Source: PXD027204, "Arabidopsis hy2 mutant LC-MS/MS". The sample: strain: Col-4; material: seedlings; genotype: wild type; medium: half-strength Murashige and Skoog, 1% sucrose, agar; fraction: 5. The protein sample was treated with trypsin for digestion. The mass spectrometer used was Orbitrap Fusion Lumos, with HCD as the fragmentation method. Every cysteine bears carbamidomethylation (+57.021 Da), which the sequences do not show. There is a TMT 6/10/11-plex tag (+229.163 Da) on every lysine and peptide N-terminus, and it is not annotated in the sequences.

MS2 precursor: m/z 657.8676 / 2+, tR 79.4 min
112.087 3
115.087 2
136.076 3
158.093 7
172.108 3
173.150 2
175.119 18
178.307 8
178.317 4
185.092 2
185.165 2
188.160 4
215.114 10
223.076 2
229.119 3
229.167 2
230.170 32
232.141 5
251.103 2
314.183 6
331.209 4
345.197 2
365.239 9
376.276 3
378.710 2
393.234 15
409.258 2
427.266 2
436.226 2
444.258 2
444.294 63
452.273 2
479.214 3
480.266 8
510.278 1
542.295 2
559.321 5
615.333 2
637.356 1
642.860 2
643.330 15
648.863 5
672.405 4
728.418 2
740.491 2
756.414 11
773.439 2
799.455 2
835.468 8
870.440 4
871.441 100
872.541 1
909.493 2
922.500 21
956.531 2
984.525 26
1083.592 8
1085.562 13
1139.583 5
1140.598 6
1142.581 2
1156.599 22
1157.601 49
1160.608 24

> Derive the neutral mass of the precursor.
1313.721 Da, from (m/z − 1.00728) × 2.

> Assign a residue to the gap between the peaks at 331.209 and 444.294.
The two peaks differ by 113.085; this matches leucine or isoleucine (L/I), residue mass 113.084.

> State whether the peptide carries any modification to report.
No modification to report.

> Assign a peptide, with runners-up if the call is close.
YSYLDIVGR
Est. probability: 99%

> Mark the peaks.
immonium R-NH3 112.09
immonium Y 136.08
y1-NH3 158.09
y1 175.12
y2-NH3 215.11
internal LD 229.12
whole tag 230.17
y2 232.14
internal SY 251.10
y3-NH3 314.18
y3 331.21
a1 365.24
b1 393.23
y4-NH3 427.27
y4 444.29
a2 452.27
internal SYLD 479.21
b2 480.27
y5-NH3 542.30
y5 559.32
a3 615.33
b3 643.33
precursor-H2O²⁺ 648.86
y6 672.41
a4 728.42
b4 756.41
y7 835.47
b5 871.44
y8 922.50
a6 956.53
b6 984.53
b7 1083.59

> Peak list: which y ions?
y1, y2, y3, y4, y5, y6, y7 and y8.

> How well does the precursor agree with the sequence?
Calculated m/z 657.8664 implies an error of +1.8 ppm.

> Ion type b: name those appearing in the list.
b1, b2, b3, b4, b5, b6 and b7.

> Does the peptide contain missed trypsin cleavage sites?
The peptide contains none.